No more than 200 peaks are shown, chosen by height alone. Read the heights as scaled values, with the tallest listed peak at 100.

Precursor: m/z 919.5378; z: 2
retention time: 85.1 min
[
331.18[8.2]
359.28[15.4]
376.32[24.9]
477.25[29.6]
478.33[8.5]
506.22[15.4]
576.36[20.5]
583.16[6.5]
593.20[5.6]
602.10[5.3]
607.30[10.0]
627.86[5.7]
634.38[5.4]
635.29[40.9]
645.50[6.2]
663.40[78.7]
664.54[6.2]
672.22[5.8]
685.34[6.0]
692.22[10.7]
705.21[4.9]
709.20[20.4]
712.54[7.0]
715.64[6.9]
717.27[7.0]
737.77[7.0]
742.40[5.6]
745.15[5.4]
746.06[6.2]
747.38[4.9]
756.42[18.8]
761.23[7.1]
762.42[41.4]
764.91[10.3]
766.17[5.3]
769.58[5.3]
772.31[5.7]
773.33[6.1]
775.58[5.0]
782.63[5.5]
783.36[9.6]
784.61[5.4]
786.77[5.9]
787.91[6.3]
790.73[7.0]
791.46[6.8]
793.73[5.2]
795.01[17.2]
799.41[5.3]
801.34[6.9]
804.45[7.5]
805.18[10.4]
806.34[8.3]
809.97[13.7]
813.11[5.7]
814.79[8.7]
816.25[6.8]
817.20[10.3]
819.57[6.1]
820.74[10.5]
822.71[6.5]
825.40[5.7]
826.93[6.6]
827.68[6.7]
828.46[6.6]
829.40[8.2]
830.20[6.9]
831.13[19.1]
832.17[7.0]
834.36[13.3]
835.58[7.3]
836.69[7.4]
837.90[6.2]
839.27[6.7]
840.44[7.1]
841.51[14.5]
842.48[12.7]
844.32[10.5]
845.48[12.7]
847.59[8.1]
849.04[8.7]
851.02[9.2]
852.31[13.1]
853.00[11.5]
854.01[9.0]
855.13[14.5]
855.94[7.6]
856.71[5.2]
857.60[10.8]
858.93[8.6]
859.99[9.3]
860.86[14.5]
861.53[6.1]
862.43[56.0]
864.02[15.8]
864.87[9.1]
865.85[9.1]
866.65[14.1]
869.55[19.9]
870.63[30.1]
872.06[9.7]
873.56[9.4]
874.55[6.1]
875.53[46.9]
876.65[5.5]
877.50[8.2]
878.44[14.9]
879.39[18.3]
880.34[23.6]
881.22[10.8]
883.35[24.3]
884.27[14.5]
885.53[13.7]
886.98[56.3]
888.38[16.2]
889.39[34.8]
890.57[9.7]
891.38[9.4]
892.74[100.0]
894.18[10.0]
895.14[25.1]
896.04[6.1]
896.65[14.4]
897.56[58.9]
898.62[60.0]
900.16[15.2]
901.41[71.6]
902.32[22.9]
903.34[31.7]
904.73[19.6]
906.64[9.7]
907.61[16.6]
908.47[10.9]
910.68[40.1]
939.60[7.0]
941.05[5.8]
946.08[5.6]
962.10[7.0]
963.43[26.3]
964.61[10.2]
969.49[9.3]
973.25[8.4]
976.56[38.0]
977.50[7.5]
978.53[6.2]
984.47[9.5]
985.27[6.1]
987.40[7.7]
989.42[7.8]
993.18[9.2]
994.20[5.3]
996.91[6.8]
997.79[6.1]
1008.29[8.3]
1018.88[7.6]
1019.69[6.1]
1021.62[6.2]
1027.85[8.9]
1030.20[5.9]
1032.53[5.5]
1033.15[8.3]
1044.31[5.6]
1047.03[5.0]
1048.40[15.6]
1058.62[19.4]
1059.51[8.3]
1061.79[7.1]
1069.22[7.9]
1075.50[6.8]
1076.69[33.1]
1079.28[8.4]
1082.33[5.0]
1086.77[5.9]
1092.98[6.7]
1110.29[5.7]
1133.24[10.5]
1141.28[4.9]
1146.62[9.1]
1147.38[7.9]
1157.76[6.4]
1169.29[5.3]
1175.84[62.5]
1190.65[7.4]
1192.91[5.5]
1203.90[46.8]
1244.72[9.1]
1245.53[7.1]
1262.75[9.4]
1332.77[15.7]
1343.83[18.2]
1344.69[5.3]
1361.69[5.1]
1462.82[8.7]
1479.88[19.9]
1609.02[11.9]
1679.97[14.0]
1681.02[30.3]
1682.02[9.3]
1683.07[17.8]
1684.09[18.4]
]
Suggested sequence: (+229.16)-EFEGK(+42.01)TLVSVTK(+229.16), high
Modified residues: a TMT 6/10/11-plex tag on the N-terminus, acetylation on K5 and a TMT 6/10/11-plex tag on K12; Elemental formula: C78[13C]8H142N16[15N]2O25; Monoisotopic mass: 1837.0603 Da; Mass error: +0.4 ppm; Explained intensity: 27%; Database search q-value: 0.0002
Assignments:
| m/z | ion |
|---|---|
| 331.18 | a1 |
| 359.28 | b1 |
| 376.32 | y1 |
| 477.25 | y2 |
| 506.22 | b2 |
| 576.36 | y3 |
| 607.30 | a3 |
| 635.29 | b3 |
| 663.40 | y4 |
| 664.54 | y4 isotope |
| 692.22 | b4 |
| 762.42 | y5 |
| 834.36 | a5 |
| 844.32 | b5-H2O |
| 845.48 | b5-NH3 |
| 862.43 | b5 |
| 875.53 | y6 |
| 876.65 | y6 isotope |
| 910.68 | prec-H2O²⁺ |
| 963.43 | b6 |
| 964.61 | b6 isotope |
| 976.56 | y7 |
| 977.50 | y7 isotope |
| 1058.62 | b7-H2O |
| 1076.69 | b7 |
| 1146.62 | y8 |
| 1203.90 | y9 |
| 1244.72 | b9-H2O |
| 1262.75 | b9 |
| 1332.77 | y10 |
| 1361.69 | b10 |
| 1462.82 | b11 or y11-NH3 |
| 1479.88 | y11 |

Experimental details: Source species: Homo sapiens. The sample: material: cells; health: high grade serous ovarian cancer; extract: acetyl-lysine peptide enrichment (acetylome); multiplexed conditions: cell line pairs (platinum-sensitive and resistant), carboplatin 8 h, 24 h or vehicle, plus bridge channel. Protease for the digest: trypsin. Acquired on Orbitrap Fusion with CID. Expect fragment mass errors of up to 0.5 m/z.